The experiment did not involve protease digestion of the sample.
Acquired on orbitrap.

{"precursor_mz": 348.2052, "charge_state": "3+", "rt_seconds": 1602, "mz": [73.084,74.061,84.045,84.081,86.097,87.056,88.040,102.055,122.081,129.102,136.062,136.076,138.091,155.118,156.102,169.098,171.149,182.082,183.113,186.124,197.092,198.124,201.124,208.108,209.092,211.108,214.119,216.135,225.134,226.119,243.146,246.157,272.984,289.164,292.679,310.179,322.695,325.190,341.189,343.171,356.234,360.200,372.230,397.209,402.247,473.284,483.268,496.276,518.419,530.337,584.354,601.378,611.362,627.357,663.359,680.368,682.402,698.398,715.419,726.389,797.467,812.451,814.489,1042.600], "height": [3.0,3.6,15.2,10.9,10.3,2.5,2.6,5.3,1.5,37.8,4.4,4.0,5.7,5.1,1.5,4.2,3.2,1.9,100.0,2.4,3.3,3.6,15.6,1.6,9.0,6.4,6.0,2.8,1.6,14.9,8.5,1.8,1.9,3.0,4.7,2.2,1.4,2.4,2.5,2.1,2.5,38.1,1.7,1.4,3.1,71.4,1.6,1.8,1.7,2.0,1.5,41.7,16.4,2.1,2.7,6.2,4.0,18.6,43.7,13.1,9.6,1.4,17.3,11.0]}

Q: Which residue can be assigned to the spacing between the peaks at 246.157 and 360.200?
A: Spacing 114.043 -> asparagine (N), residue mass 114.043.

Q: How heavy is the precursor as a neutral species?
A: 1041.594 Da, i.e. (m/z − 1.00728) × 3.

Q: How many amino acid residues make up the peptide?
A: The peptide is 9 residues long.

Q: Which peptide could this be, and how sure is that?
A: EVVNKINRA - confident, 99%

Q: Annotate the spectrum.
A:
y2+: 246.157
y3+: 360.200
y4+: 473.284
y5+: 601.378
y6+: 715.419
y7+: 814.489
y3-NH3+: 343.171
y5-NH3+: 584.354
y5-NH3++: 292.679
y6-NH3+: 698.398
b2-H2O+: 211.108
b3-H2O+: 310.179
a1+: 102.055
a2+: 201.124
prec+: 1042.600
internal-VN-CO: 186.124
internal-VN: 214.119
internal-NK: 243.146
Imm-E-H2O: 84.045
Imm-K-NH3: 84.081
Imm-L/I: 86.097
Imm-N: 87.056

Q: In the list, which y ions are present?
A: y2, y3, y4, y5, y6 and y7.

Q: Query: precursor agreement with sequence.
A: +0.6 ppm, based on a calculated m/z of 348.2050.

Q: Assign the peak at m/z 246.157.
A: m/z 246.157 is labelled y2+, which refers to the last 2 residues (RA), charge 1+.